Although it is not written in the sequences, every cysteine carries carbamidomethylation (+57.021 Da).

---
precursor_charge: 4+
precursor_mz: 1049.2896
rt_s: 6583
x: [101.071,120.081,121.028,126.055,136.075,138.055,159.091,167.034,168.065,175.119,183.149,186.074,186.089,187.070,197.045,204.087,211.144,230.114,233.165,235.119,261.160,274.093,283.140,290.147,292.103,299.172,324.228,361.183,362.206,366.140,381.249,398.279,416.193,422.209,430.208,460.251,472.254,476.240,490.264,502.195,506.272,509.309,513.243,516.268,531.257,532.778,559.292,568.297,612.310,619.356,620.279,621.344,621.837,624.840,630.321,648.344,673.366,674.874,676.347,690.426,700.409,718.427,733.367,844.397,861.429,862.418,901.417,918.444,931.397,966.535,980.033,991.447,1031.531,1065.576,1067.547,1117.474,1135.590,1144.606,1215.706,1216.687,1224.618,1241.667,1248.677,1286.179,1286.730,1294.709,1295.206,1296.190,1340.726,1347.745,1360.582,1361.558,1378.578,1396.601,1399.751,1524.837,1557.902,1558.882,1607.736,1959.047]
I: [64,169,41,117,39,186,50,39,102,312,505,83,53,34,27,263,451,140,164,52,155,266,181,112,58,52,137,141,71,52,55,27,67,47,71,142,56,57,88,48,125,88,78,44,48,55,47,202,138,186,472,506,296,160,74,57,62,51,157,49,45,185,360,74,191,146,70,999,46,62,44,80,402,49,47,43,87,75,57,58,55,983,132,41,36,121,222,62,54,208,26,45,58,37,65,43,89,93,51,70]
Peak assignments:
y1: 175.12
y2: 290.15
y3: 361.18
y4: 460.25
y5: 620.28
y7: 861.43
y8: 918.44
y9: 1031.53
y9++: 516.27
y10: 1144.61
y11: 1241.67
y11++: 621.34
y12: 1340.73
y14: 1524.84
y18: 1959.05
y18++: 980.03
y24++: 1294.71
y26++: 1399.75
b2: 261.16
b3: 362.21
b4: 490.26
b5: 676.35
b6: 733.37
b7: 862.42
b8: 991.45
b13: 1396.60
y7-H2O++: 422.21
y8-NH3: 901.42
y11-NH3: 1224.62
y24-NH3++: 1286.18
b4-H2O: 472.25
b7-H2O: 844.40
b13-H2O: 1378.58
a2: 233.17
int PL-CO: 183.15
int GQ: 186.09
int GE: 187.07
int PL: 211.14
int TQ: 230.11
int PH: 235.12
int PGQ: 283.14
int LGQ: 299.17
int PLL: 324.23
int ALVP: 381.25
int TQW: 416.19
int PGQF: 430.21
int WGEE: 502.20
int PHSLA: 506.27
int PLLGQ: 509.31
int PGQFT: 531.26
int PHSLAL: 619.36
int PGQFTV: 630.32
imm(Q): 101.07
imm(F): 120.08
imm(W): 159.09
y24++ 13C: 1295.21
Possible peptides:
  FITQWGEESSGSSPLPGQFTVPHSLALVPLLGQLCVADR (prob. 99%)
Modifications: only the fixed ones
Formula: C189H293N49O57S
Calculated monoisotopic mass: 4193.1256 Da
Explained intensity: 70%
Bond coverage: 22 of 38
Source protein: Peptidyl-glycine alpha-amidating monooxygenase (PAM, P19021)
Residues: 665-703
Organism: Homo sapiens

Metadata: The specimen is from Homo sapiens. Conditions of this sample: material: cerebrospinal fluid; method: label-free nanoLC-MS/MS, Q Exactive DDA Top12. The experiment used HCD for fragmentation.